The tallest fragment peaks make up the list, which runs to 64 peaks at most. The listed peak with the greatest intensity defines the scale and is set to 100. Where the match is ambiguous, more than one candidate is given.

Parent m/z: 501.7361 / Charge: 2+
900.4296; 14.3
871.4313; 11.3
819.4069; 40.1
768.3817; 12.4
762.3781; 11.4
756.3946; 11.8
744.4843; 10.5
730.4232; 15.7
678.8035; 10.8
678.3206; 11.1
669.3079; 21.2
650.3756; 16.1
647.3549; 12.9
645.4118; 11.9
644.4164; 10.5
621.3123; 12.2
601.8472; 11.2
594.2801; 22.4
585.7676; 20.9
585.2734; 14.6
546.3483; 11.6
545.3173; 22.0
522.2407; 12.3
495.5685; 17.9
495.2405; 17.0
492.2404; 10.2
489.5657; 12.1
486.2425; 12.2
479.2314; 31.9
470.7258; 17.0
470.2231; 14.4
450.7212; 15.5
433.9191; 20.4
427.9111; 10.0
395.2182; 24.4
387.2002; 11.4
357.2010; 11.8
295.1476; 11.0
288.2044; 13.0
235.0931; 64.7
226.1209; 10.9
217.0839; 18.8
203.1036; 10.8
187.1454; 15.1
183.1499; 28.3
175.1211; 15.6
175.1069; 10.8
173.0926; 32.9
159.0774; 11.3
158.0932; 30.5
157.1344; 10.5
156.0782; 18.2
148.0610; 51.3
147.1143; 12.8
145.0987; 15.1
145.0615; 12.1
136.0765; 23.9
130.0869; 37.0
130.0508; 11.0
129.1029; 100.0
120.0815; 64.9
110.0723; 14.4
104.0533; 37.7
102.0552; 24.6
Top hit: MDKFFVSE
Certainty: 99%
Molecular formula: C46H67N9O14S
Monoisotopic mass: 1001.4528 Da
Precursor error: +4.8 ppm
Share of listed intensity explained: 27%
Protein: Aminodeoxyfutalosine synthase (mqnE, A0A1M6J679)
Location: 1-8
Order taken from the database: K3-F4
Assigned peaks:
148.0610,y1+
235.0931,y2+
756.3946,y6+
871.4313,y7+
522.2407,b4+
669.3079,b5+
768.3817,b6+
130.0508,y1-H2O+
217.0839,y2-H2O+
102.0552,immonium E
104.0533,immonium M
120.0815,immonium F

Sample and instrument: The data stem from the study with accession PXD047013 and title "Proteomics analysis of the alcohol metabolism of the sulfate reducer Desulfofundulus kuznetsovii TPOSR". Sample origin: Desulfofundulus sp. TPOSR. Sample conditions: strain: TPOSR (DSM 110707); genome: GCF_011393055.1; material: cells; treatment: methanol (20 mM) as electron donor; time: mid-exponential phase. Protein digestion was performed with trypsin. How were the spectra acquired? On Orbitrap Exploris 480, using HCD.